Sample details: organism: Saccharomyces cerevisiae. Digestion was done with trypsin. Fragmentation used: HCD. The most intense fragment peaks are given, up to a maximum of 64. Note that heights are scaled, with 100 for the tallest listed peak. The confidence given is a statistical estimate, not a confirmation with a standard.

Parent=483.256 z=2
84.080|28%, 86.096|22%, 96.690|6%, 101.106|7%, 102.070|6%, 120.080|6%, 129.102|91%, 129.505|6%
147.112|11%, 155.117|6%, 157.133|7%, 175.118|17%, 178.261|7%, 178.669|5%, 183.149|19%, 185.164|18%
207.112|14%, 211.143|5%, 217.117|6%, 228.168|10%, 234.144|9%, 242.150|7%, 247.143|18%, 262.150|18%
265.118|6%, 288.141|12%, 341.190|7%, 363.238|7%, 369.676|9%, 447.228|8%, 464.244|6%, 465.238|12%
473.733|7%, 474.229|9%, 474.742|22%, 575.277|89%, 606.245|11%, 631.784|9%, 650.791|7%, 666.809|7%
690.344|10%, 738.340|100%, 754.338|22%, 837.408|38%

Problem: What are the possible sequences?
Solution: {"KVYPSESR": "99%"}

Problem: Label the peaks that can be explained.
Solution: 84.080 = immonium K-NH3, 101.106 = a1, 175.118 = y1, 211.143 = b2-NH3, 228.168 = b2, 262.150 = y2, 288.141 = y5 2+, 363.238 = a3, 369.676 = y6 2+, 474.742 = parent-NH3 2+, 575.277 = y5, 738.340 = y6, 837.408 = y7

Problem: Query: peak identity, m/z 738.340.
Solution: At m/z 738.340 the ion is y6, which denotes the last 6 residues (YPSESR), charge 1+.

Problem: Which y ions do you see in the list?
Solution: y1, y2, y5, y6 and y7.